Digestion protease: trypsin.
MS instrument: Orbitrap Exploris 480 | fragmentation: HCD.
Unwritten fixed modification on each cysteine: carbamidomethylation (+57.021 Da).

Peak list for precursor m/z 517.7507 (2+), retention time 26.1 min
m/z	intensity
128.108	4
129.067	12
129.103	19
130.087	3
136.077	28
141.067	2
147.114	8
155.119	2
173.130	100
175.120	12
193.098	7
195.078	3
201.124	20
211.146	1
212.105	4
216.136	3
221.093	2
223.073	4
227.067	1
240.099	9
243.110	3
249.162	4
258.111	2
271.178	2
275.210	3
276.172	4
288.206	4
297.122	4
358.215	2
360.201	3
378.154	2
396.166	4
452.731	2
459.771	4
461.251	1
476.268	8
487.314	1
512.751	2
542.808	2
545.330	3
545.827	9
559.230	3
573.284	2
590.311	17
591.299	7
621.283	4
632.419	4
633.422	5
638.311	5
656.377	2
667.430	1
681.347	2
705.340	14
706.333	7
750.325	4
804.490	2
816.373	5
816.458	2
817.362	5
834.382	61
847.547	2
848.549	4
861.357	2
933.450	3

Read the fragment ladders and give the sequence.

Taking the precursor at m/z 517.7507 with its charge of 2+, we get a neutral mass of 1033.487 Da.

The y ladder begins at 19.018 (water plus a proton) and is read from the C-terminus:
y1 175.120: +156.102 = R
y2 288.206: +113.086 = L/I
y4 476.268: +188.062 = perhaps G + M, or S + T (order unknown)
y5 590.311: +114.043 = N
y6 705.340: +115.029 = D
y7 834.382: +129.042 = E
y8 933.450: +99.068 = V
From the final y ion to the whole peptide (MH+): 101.04 = T

The steps fix TVEDN{188.062}LR, where a mass stands for residues that they leave open. Leu and Ile weigh the same, so both are written L.

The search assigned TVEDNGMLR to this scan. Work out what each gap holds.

GM accounts for the 188.062 gap (calc. 188.062).
The whole peptide comes to 1033.486 Da, against 1033.487 measured.

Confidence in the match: secure, 99%
Marked peaks:
175.12,y1
288.21,y2
476.27,y4
590.31,y5
705.34,y6
834.38,y7
933.45,y8
201.12,b2
271.18,y2-NH3
573.28,y5-NH3
816.37,y7-H2O
817.36,y7-NH3
173.13,a2